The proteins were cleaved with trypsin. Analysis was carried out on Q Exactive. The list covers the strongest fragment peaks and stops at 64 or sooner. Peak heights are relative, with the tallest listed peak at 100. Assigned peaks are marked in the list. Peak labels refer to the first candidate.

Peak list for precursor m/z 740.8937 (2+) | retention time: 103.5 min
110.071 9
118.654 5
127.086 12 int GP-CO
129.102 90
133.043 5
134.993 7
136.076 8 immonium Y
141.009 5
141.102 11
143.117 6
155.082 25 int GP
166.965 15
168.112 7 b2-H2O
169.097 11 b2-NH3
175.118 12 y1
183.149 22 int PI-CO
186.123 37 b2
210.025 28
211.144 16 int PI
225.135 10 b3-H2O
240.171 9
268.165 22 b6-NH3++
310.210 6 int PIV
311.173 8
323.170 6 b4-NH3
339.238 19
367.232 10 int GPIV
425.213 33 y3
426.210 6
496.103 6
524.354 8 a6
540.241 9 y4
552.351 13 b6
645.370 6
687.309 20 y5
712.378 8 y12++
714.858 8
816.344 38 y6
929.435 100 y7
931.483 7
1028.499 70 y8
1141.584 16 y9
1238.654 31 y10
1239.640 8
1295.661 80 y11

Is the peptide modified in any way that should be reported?
Nope.

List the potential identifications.
GKGPIVLEFDSYR (99%)

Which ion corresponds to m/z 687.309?
The peak at m/z 687.309 comes from y5, that is, the last 5 residues (FDSYR), charge 1+.

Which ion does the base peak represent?
The ion y7 accounts for m/z 929.435: the last 7 residues (LEFDSYR), charge 1+.

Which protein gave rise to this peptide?
Pyruvate dehydrogenase E1 component subunit alpha (C3747_2g671, O96865, Trypanosoma cruzi), residues 267 to 279 (not unique: other genes encoding it, 3).

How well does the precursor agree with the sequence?
The theoretical m/z is 740.8934, which gives an error of +0.5 ppm.